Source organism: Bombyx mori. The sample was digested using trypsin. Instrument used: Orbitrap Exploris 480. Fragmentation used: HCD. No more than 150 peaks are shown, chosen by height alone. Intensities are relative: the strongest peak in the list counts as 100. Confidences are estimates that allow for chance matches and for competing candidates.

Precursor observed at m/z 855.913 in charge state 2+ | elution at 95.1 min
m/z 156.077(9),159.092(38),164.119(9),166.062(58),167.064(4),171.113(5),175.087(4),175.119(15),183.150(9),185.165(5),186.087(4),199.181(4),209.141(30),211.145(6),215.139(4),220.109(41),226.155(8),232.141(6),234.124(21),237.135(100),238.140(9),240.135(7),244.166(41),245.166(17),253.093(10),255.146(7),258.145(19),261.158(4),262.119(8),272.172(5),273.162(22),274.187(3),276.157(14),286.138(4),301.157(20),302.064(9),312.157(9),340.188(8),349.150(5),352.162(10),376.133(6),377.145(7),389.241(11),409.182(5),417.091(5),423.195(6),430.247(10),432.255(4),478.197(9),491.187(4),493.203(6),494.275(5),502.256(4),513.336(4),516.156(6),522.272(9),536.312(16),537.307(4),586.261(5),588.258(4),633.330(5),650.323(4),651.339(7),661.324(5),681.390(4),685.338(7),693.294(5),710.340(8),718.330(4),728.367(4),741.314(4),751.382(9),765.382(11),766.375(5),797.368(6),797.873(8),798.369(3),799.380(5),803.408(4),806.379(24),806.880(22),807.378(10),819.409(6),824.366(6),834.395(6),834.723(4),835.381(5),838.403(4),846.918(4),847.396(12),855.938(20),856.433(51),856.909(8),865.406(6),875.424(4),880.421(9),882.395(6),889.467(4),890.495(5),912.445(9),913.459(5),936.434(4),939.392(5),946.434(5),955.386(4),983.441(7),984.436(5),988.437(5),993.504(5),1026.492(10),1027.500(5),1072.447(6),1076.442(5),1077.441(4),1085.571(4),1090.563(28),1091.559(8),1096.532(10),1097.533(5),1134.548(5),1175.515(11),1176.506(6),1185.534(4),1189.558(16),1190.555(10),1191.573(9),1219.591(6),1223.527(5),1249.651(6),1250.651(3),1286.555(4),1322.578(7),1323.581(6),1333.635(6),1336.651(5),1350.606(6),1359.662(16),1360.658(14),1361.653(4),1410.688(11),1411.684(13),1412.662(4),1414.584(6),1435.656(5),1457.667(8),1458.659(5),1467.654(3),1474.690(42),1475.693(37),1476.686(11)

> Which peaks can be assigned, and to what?
209.141	a2
237.135	b2
238.140	b2 isotope
258.145	y2-18
276.157	y2
286.138	internal N[+0.9840]GI
352.162	b3
377.145	internal FND
389.241	y3
409.182	b4
491.187	internal NFND
494.275	a5
522.272	b5
536.312	y4
588.258	b10^2+
633.330	y5-18
651.339	y5
685.338	b6
718.330	b12^2+
765.382	y6
797.368	y13-18^2+
797.873	y13-17^2+
798.369	y13-17^2+ isotope
799.380	b7
806.379	y13^2+
806.880	y13^2+ isotope
807.378	y13^2+ 2nd isotope
846.918	precursor-18^2+
847.396	precursor-17^2+
912.445	y7
946.434	b8
1026.492	y8
1027.500	y8 isotope
1175.515	b10
1189.558	y9
1190.555	y9 isotope
1322.578	b11
1323.581	b11 isotope
1359.662	y11
1360.658	y11 isotope
1361.653	y11 2nd isotope
1435.656	b12
1457.667	y12-17
1458.659	y12-17 isotope
1474.690	y12
1475.693	y12 isotope
1476.686	y12 2nd isotope

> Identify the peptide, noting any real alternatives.
VHN[+0.9840]GIYNFNDFLEK 99%

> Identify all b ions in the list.
b2, b3, b4, b5, b6, b7, b8, b10, b11 and b12.